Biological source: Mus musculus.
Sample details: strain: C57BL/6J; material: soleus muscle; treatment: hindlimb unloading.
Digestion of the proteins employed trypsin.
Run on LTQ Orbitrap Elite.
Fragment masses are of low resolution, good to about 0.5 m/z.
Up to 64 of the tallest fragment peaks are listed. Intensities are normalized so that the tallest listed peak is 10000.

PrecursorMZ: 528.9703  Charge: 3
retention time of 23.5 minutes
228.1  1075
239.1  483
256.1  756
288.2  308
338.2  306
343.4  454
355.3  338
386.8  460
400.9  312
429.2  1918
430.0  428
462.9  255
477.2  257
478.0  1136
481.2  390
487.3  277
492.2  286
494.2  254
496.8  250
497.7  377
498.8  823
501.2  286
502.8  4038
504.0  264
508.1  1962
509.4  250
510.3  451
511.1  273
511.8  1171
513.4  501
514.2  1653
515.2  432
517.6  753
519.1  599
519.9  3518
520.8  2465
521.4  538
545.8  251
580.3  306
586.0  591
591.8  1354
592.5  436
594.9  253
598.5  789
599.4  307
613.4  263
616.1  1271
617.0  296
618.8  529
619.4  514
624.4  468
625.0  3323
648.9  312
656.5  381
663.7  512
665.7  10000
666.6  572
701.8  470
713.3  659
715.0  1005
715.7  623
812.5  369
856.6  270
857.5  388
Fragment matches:
616.1	y11^2
665.7	y12^2 +V
715.0	y13^2 +V
256.1	b2 +[Carbamidomethyl]-VV
355.3	b3 +V
228.1	a2
Call: [Carbamidomethyl]-VVVAADKAKEQELK [favoured]
Observed mass: 1583.889 Da